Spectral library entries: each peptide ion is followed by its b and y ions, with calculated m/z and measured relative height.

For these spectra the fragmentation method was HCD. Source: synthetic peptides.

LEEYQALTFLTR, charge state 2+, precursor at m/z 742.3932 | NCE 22
    175.119,31 y1
    243.134,86 b2
    276.167,25 y2
    372.177,70 b3
    389.251,25 y3
    535.240,32 b4
    536.319,47 y4
    621.330,22 y10²⁺
    637.367,75 y5
    663.298,29 b5
    734.336,41 b6
    750.451,55 y6
    821.488,100 y7
    847.420,29 b7
    949.547,67 y8
    1112.610,55 y9
    1241.652,35 y10

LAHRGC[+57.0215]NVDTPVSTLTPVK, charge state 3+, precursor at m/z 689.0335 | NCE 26
    147.113,5 y1
    185.128,3 b2
    322.187,3 b3
    343.234,20 y3
    405.195,24 b7²⁺
    444.282,9 y4
    454.730,58 b8²⁺
    471.287,77 y9²⁺
    478.288,3 b4
    512.243,96 b9²⁺
    521.811,19 y10²⁺
    557.366,4 y5
    562.767,100 b10²⁺
    611.293,11 b11²⁺
    658.413,11 y6
    660.828,20 b12²⁺
    695.341,8 b6
    704.344,6 b13²⁺
    745.445,50 y7
    754.867,1 b14²⁺
    809.384,7 b7
    811.409,4 b15²⁺
    844.514,12 y8
    861.933,10 b16²⁺
    872.457,2 y16²⁺
    908.452,7 b8
    940.986,15 y17²⁺
    941.567,96 y9
    959.994,1 b18²⁺
    976.505,4 y18²⁺
    1023.479,20 b9
    1042.614,27 y10
    1124.527,35 b10
    1157.641,30 y11
    1256.710,1 y12

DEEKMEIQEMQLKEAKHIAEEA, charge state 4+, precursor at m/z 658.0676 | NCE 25
    219.098,8 y2
    245.077,34 b2
    374.119,8 b3
    434.730,13 y8²⁺
    502.214,8 b4
    502.224,8 b8²⁺
    585.630,9 y15³⁺
    623.324,10 y16³⁺
    654.317,33 b16³⁺
    683.870,9 y12²⁺
    737.698,12 b18³⁺
    749.390,24 y13²⁺
    752.717,12 y19³⁺
    761.377,17 b19³⁺
    795.731,30 y20³⁺
    804.391,36 b20³⁺
    813.911,71 y14²⁺
    847.405,100 b21³⁺
    875.382,20 b7
    877.941,54 y15²⁺

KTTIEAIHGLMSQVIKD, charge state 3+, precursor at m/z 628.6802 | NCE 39
    134.045,12 y1
    230.150,9 b2
    262.140,100 y2
    331.198,3 b3
    375.224,17 y3
    444.282,4 b4
    447.756,10 b8²⁺
    467.257,9 y8²⁺
    474.292,3 y4
    476.267,52 b9²⁺
    532.809,34 b10²⁺
    564.298,8 y10²⁺
    573.324,6 b5
    598.329,20 b11²⁺
    641.845,20 b12²⁺
    644.361,15 b6
    689.383,5 y6
    705.874,15 b13²⁺
    755.408,3 b14²⁺
    757.445,17 b7
    820.423,6 y7
    894.504,6 b8
    933.507,5 y8
    951.526,4 b9
    990.529,8 y9
    1064.610,6 b10
    1127.588,8 y10
    1282.682,7 b12

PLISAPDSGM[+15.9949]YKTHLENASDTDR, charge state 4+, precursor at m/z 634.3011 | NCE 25
    175.119,6 y1
    211.144,72 b2
    324.228,18 b3
    389.670,1 y7²⁺
    391.194,6 y3
    411.260,6 b4
    454.191,1 y8²⁺
    482.297,8 b5
    505.582,2 b14³⁺
    506.221,3 y4
    510.733,3 y9²⁺
    543.276,3 b15³⁺
    566.258,1 y14³⁺
    579.263,1 y10²⁺
    585.265,1 y15³⁺
    586.291,12 b16³⁺
    593.253,14 y5
    614.276,25 y16³⁺
    624.305,6 b17³⁺
    629.787,12 y11²⁺
    647.984,6 b18³⁺
    664.290,8 y6
    676.995,1 b19³⁺
    684.969,87 y18³⁺
    693.834,2 y12²⁺
    694.377,5 b7
    708.648,26 y19³⁺
    715.337,3 b20³⁺
    737.659,60 y20³⁺
    757.869,7 b14²⁺
    775.354,100 y21³⁺
    775.366,100 y13²⁺
    778.333,16 y7
    787.362,2 b22³⁺
    813.048,17 y22³⁺
    814.411,2 b15²⁺
    838.430,1 b9
    848.883,1 y14²⁺
    877.394,3 y15²⁺
    878.932,1 b16²⁺
    907.375,9 y8
    920.910,4 y16²⁺
    978.424,2 y17²⁺
    1020.459,2 y9
    1026.950,15 y18²⁺
    1062.469,2 y19²⁺
    1105.985,5 y20²⁺

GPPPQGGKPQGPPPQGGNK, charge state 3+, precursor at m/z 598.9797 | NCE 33
    147.113,1 y1
    155.081,41 b2
    252.132,9 y5²⁺
    252.134,9 b3
    261.156,1 y2
    318.177,1 y3
    349.185,2 y7²⁺
    349.187,2 b4
    375.199,4 y4
    397.711,2 y8²⁺
    472.751,1 b10²⁺
    477.246,1 b5
    538.778,2 y11²⁺
    591.289,1 b7
    600.310,8 y6
    631.336,1 y13²⁺
    659.847,5 y14²⁺
    697.363,4 y7
    723.876,2 y15²⁺
    772.402,56 y16²⁺
    794.416,6 y8
    820.929,100 y17²⁺
    851.437,6 y9
    944.495,2 b10
    1076.548,12 y11
    1318.686,2 y14

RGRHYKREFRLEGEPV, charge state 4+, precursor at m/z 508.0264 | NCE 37
    118.086,4 y1
    185.619,7 b3²⁺
    215.139,82 y2
    318.855,3 b7³⁺
    361.869,3 b8³⁺
    370.231,3 b3
    399.728,2 b6²⁺
    462.925,4 b10³⁺
    477.778,2 b7²⁺
    508.272,57 y12³⁺
    542.300,3 b8²⁺
    543.634,8 b12³⁺
    562.641,21 b13³⁺
    605.656,93 b14³⁺
    605.992,100 y14³⁺
    638.006,7 b15³⁺
    830.434,2 y13²⁺

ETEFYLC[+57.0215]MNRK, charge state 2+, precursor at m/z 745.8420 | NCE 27
    147.113,5 y1
    231.098,18 b2
    303.214,8 y2
    354.668,1 y5²⁺
    360.140,41 b3
    411.210,4 y6²⁺
    417.257,17 y3
    492.741,16 y7²⁺
    507.209,17 b4
    548.297,26 y4
    566.276,46 y8²⁺
    630.797,49 y9²⁺
    670.272,12 b5
    672.789,4 b10²⁺
    681.321,36 y10²⁺
    708.328,100 y5
    783.356,5 b6
    821.412,97 y6
    943.387,1 b7
    984.475,84 y7
    1131.544,41 y8
    1260.586,20 y9
    1344.571,4 b10
    1361.634,1 y10

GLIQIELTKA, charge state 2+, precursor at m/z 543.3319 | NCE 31
    171.113,40 b2
    218.150,41 y2
    284.197,35 b3
    319.198,34 y3
    412.255,16 b4
    432.282,38 y4
    561.324,52 y5
    674.408,100 y6
    802.467,85 y7
    915.551,43 y8